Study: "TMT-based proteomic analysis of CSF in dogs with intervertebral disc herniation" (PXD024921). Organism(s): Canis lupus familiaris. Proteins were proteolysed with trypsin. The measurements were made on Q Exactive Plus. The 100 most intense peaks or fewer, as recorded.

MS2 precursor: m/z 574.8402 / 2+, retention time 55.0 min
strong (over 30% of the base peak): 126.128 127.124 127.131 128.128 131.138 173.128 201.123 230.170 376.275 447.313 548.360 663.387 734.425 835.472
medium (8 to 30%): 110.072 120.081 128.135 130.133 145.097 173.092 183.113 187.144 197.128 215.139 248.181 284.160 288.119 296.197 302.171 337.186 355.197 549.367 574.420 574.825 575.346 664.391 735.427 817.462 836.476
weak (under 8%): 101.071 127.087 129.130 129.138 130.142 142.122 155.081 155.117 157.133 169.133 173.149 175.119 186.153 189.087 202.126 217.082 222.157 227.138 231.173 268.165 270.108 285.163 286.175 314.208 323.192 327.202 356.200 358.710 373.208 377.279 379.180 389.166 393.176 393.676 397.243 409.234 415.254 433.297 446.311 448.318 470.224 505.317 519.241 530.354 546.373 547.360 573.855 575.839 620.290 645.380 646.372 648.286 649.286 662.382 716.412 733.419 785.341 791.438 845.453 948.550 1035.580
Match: ISITADTAK[TMT6plex]
Match probability: 0.99
PTMs: a TMT 6/10/11-plex tag on K9 | Formula: C47[13C]4H90N11[15N]O17 | Calculated mass: 1147.6651 Da | Matched intensity: 85% | Bonds covered: 8 of 8 | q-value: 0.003 | Neutral mass: 1147.666 Da | Order taken from the database: none
Ion assignments: 126.128 tag reporter, 127.124 tag reporter, 127.131 tag reporter, 128.128 tag reporter, 128.135 tag reporter, 129.130 tag reporter, 129.138 tag reporter, 130.133 tag reporter, 130.142 tag reporter, 131.138 tag reporter, 145.097 internal TA-CO, 155.081 internal TA-H2O, 173.092 internal TA, 173.128 a2, 183.113 b2-H2O, 187.144 internal IT-CO, 189.087 internal DT-CO, 197.128 internal IT-H2O, 201.123 b2, 202.126 b2 isotope, 215.139 internal IT, 217.082 internal DT, 230.170 cleaved tag, 231.173 cleaved tag isotope, 268.165 internal ITA-H2O, 270.108 internal TAD-H2O, 284.160 internal SIT-H2O, 285.163 internal SIT-H2O isotope, 286.175 internal ITA, 288.119 internal TAD, 296.197 b3-H2O, 302.171 internal SIT, 314.208 b3, 323.192 y4-H2O^2, 358.710 y5-H2O^2, 373.208 internal SITA, 376.275 y1, 377.279 y1 isotope, 389.166 internal TADT, 397.243 b4-H2O, 409.234 y6-H2O^2, 415.254 b4, 447.313 y2, 448.318 y2 isotope, 530.354 y3-H2O, 548.360 y3, 549.367 y3 isotope, 645.380 y4-H2O, 663.387 y4, 664.391 y4 isotope, 716.412 y5-H2O, 734.425 y5, 735.427 y5 isotope, 817.462 y6-H2O, 835.472 y6, 836.476 y6 isotope, 948.550 y7, 1035.580 y8